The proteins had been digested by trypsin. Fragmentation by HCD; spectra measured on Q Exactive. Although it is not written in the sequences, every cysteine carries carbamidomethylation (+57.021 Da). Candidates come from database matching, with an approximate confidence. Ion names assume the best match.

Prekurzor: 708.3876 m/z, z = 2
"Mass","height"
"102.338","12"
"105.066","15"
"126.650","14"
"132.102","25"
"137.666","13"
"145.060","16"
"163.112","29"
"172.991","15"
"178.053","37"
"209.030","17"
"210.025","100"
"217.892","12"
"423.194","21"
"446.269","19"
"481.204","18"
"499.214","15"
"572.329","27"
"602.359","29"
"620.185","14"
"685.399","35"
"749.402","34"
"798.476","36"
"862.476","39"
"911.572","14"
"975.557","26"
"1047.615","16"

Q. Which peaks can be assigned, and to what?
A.
m/z 446.269: y4
m/z 602.359: y6 +GV
m/z 862.476: y8 +LM(ox)
m/z 975.557: y9 +L
m/z 572.329: y11^2 +PA
m/z 145.060: b2 +SG
m/z 685.399: y7-64
m/z 798.476: y8-64
m/z 423.194: b6-18

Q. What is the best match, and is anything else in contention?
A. SGAGPALLM(ox)GVLASR (prob. 0.99)

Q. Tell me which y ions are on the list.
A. y4, y6, y8, y9 and y11.

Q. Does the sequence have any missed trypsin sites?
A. None present.

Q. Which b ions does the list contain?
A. b2.